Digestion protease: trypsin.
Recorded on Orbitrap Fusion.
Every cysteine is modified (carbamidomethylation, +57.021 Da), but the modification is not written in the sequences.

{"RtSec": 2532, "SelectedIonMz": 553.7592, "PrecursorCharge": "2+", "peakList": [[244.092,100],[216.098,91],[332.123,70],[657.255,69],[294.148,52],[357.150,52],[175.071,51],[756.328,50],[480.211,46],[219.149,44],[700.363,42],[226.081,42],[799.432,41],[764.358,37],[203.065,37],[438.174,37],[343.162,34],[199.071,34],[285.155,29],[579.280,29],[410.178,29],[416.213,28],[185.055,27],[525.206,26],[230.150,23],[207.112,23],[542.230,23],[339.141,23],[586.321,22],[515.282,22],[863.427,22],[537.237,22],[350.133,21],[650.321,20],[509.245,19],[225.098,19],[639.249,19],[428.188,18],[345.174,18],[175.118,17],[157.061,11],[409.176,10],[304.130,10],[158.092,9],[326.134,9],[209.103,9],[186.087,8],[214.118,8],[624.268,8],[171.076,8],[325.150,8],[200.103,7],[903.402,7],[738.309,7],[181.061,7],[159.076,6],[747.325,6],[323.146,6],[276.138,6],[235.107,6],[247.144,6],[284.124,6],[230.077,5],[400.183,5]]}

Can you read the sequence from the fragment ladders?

In neutral form, the 2+ precursor at m/z 553.7592 has a mass of 1105.504 Da.

Here is the y series, read from the C-terminus and starting from water plus a proton (19.018):
y2 294.148: +275.130 = a gap that may be F + Q, or K + M(+15.99) (this step gives no order)
y3 409.176: +115.028 = D
y4 480.211: +71.035 = A
y5 579.280: +99.069 = V
y6 650.321: +71.041 = A
y7 764.358: +114.037 = N
y8 863.427: +99.069 = V
End of the y ladder to MH+: 243.08 = a gap that may be D + Q, or E + N, or G + W (this step gives no order)

b series, read from the N-terminus, beginning at a proton (1.007):
b2 244.092: +243.085 = a gap that may be D + Q, or E + N, or G + W (this step gives no order)
b3 343.162: +99.070 = V

Combined: [gap 243.085]VNAVAD[gap 275.130]. These steps give only the mass of each gap.

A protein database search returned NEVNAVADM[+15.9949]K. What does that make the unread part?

NE accounts for the 243.085 gap (calc. 243.086).
M[+15.9949]K accounts for the 275.130 gap (calc. 275.130).
Whole peptide: calculated 1105.507 Da, measured 1105.504.

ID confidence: very high, 99%
Ions assigned: 244.092 b2; 216.098 a2; 294.148 y2; 480.211 y4; 700.363 y7-CH4SO; 226.081 b2-H2O; 799.432 y8-CH4SO; 764.358 y7; 343.162 b3; 285.155 VNA internal; 579.280 y5; 416.213 y4-CH4SO; 230.150 y2-CH4SO; 586.321 y6-CH4SO; 515.282 y5-CH4SO; 863.427 y8; 650.321 y6; 345.174 y3-CH4SO; 409.176 y3; 326.134 b3-NH3; 325.150 b3-H2O; 276.138 y2-H2O